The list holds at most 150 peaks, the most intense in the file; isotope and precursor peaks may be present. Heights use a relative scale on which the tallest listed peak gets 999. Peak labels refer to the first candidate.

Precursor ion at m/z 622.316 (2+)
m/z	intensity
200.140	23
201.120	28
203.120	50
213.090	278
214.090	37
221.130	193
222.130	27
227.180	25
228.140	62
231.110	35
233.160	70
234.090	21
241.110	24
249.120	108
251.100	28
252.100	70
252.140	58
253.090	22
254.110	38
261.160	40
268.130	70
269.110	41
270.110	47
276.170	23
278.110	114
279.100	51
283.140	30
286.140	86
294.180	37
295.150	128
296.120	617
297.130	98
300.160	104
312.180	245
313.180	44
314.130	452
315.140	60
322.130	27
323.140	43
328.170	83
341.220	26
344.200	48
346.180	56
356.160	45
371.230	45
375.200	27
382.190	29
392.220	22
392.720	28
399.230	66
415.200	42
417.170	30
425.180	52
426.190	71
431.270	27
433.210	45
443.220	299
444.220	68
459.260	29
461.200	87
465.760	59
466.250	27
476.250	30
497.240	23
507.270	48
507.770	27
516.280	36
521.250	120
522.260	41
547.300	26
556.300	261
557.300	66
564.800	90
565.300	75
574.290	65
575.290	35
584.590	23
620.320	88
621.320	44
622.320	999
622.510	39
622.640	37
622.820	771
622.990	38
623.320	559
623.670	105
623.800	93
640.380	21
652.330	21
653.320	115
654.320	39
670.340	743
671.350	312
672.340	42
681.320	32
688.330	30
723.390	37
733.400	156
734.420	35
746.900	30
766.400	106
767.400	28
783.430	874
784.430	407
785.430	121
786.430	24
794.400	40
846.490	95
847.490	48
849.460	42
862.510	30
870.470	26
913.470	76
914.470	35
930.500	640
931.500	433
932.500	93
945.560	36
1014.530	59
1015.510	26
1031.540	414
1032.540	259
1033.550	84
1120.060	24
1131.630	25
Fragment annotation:
- y2, 312.180
- y3, 443.220
- y4, 556.300
- y5, 670.340
- y6, 783.430
- y6^2, 392.220
- y7, 930.500
- y7^2, 465.760
- y8, 1031.540
- y8^2, 516.280
- y9^2, 564.800
- b2, 213.090
- b3, 314.130
- b4, 461.200
- b5, 574.290
- b6, 688.330
- y2-NH3, 295.150
- y3-NH3, 426.190
- y5-NH3, 653.320
- y6-NH3, 766.400
- y7-NH3, 913.470
- y8-NH3, 1014.530
- y8-H2O^2, 507.270
- b3-H2O, 296.120
- a3, 286.140
- a4, 433.210
- prec^2, 622.320
- internal-FL, 261.160
- internal-LNL, 341.220
- internal-FLN, 375.200
- internal-LMH, 382.190
- internal-PTFL, 459.260
- internal-TFLN, 476.250
- y2 isotope, 313.180
- y3 isotope, 444.220
- y8-H2O^2 isotope, 507.770
- y4 isotope, 557.300
- y9^2 isotope, 565.300
- b5 isotope, 575.290
- prec^2 isotope, 622.820
- prec^2 2nd isotope, 623.320
- y5-NH3 isotope, 654.320
- y6-NH3 isotope, 767.400
- y6 isotope, 784.430
- y6 2nd isotope, 785.430
- y6 3rd isotope, 786.430
- y7-NH3 isotope, 914.470
- y7 isotope, 931.500
- y7 2nd isotope, 932.500
- y8 isotope, 1032.540
- y8 2nd isotope, 1033.550
Interpretation: DPTFLNLMHR
Posterior probability: 99%
Mods: none
Formula: C55H86N16O15S
Cleavages seen: 8 of 9
From protein: Cytochrome P450 2C11 (Cyp2c11, P08683)
Measured neutral mass: 1242.617 Da

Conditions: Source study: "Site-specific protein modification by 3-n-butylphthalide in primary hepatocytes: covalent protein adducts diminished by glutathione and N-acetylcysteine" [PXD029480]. The sample was taken from Rattus norvegicus. Proteins were cut into peptides with trypsin. The instrument was Q Exactive HF-X.